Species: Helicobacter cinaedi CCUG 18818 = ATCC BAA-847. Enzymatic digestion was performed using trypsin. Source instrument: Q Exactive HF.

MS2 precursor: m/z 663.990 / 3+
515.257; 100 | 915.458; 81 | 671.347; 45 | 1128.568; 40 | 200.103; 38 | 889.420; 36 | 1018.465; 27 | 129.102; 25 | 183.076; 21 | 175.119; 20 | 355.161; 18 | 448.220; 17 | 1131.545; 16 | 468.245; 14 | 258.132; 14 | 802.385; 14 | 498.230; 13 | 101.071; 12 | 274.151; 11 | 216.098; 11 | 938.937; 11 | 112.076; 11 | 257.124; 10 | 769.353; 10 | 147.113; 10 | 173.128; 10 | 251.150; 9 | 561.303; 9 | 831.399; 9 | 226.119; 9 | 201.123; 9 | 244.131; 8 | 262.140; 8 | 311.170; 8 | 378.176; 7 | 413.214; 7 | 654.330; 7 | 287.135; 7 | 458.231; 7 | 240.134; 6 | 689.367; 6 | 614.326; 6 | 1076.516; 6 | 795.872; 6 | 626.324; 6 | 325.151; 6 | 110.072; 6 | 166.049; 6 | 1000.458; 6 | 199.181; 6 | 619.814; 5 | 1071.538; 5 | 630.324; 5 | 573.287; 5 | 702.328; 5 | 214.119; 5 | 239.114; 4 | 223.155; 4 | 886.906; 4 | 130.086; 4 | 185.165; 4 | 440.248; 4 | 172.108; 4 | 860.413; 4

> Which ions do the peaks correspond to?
{"y1": 175.12, "y4": 515.26, "y4(2+)": 258.13, "y5": 614.33, "y6": 671.35, "y7": 802.39, "y8": 889.42, "y9": 1018.47, "y10": 1131.55, "y11(2+)": 630.32, "y14(2+)": 795.87, "y15(2+)": 831.40, "y17(2+)": 938.94, "b2": 201.12, "y4-NH3": 498.23, "y9-H2O": 1000.46, "y16-NH3(2+)": 886.91, "b3-H2O": 311.17, "a2": 173.13, "internal QA-CO": 172.11, "internal QA": 200.10, "internal SQ": 216.10, "internal PQ": 226.12, "internal DK": 244.13, "internal SQA": 287.14, "imm Q": 101.07}

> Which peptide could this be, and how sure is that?
ISQASEDKLESMGVPQDR
Assignment confidence: 0.99

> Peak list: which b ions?
b2.